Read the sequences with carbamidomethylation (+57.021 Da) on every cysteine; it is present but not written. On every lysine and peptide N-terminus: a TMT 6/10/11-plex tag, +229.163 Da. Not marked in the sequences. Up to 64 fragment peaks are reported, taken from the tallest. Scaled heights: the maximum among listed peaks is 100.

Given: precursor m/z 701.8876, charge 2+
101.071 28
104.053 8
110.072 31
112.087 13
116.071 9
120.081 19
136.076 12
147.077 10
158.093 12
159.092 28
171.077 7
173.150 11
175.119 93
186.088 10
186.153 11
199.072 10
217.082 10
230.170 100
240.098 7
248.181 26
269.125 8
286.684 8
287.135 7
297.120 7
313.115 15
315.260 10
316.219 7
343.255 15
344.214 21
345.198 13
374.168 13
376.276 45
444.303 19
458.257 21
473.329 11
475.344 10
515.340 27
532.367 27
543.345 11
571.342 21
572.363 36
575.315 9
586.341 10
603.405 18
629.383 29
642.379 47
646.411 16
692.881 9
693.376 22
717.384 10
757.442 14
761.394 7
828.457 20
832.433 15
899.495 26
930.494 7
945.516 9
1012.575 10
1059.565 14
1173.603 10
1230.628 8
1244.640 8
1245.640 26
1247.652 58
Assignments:
ion	m/z
Imm-R-NH3	112.087
y1-NH3+	158.093
Imm-W	159.092
y1+	175.119
tag ion	230.170
y2-NH3+	287.135
a1+	316.219
b1+	344.214
y3-NH3+	374.168
b2+	458.257
a3+	543.345
b3+	571.342
y5+	575.315
b4+	642.379
prec-H2O++	692.881
prec-NH3++	693.376
y6+	761.394
b5+	828.457
y7+	832.433
b6+	899.495
y8+	945.516
b7+	1012.575
y9+	1059.565
Peptide call: NNLAWALSER
Probability: 0.99
Modifications: only the fixed ones; Theoretical neutral mass: 1401.7568 Da; Precursor error: +2.8 ppm; Intensity explained: 44%; Backbone bonds with an ion: 8 of 9; Protein match: Hemoglobin subunit alpha-B (LOC109201896, A0A669CMU2); Taxon: Oreochromis niloticus; Measured neutral mass: 1401.761 Da; Peptide ends: one end was not made by the enzyme; Order not fixed by the main ion series: S8-E9

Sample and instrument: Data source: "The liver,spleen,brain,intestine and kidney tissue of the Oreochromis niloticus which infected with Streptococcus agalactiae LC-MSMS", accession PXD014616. Species of origin: Oreochromis niloticus niloticus. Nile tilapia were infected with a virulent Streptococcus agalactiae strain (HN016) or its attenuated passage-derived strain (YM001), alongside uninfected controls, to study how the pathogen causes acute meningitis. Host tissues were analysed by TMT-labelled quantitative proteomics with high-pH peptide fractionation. Experimental condition: fraction: 5. The proteins were cleaved with trypsin. Precursors were fragmented using HCD; instrument: Q Exactive.